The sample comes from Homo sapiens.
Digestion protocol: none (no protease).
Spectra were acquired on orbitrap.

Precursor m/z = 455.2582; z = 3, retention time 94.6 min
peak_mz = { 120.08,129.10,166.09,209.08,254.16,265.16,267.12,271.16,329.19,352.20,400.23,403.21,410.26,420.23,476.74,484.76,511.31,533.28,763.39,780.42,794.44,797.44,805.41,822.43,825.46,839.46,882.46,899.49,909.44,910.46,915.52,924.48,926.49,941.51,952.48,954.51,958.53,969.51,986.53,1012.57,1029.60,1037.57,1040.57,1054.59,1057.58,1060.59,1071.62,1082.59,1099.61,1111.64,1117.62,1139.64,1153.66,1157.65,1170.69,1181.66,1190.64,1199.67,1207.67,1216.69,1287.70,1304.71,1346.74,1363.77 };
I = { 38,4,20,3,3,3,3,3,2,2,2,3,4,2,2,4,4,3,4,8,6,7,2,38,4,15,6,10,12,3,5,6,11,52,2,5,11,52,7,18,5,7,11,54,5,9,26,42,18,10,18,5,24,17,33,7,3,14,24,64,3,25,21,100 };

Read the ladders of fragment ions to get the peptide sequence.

At charge 3+, a precursor m/z of 455.2582 gives a neutral mass of 1362.753 Da.

From the C-terminus, the y series, with water plus one proton (19.018) as its origin:
y1 166.09: +147.07 = F
y2 265.16: +99.07 = V
y? 825.46: +560.30 = a stretch that the mass alone does not identify
y? 954.51: +129.05 = E
y? 1207.67: +253.16 = a mass that would fit P + R
Remainder from the last y ion to MH+: 156.09 = R

b ladder, read from the N-terminal end, beginning with a proton (1.007):
b2 254.16: +253.15 = a mass that would fit P + R
b3 410.26: +156.10 = R
b? 839.46: +429.20 = a stretch that the mass alone does not identify
b? 986.53: +147.07 = F
b? 1099.61: +113.08 = L/I
Delta (MH+ - H2O - last b): 246.14 = a mass that would fit F + V

Between the cleavages of b 254.16 and y 1207.67, by the precursor mass: 97.06 = P
Between the cleavages of b 839.46 and y 825.46, by the precursor mass: 300.15 = a stretch that the mass alone does not identify

What the steps support is RPRE[300.15]FLVF; they leave the rest open. L = Leu or Ile.

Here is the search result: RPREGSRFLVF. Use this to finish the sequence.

The gap of 300.15 is GSR, calculated 300.155.
Peptide mass: 1362.752 Da (calculated).

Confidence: 0.99
Assigned peaks: [(120.08, "imm(F)"), (166.09, "y1"), (254.16, "b2"), (265.16, "y2"), (410.26, "b3"), (420.23, "b7²⁺"), (484.76, "b8-H2O²⁺"), (822.43, "b7-NH3"), (825.46, "y7"), (839.46, "b7"), (954.51, "y8"), (958.53, "a8"), (969.51, "b8-NH3"), (986.53, "b8"), (1071.62, "a9"), (1082.59, "b9-NH3"), (1099.61, "b9"), (1181.66, "b10-NH3"), (1190.64, "y10-NH3"), (1207.67, "y10"), (1363.77, "p")]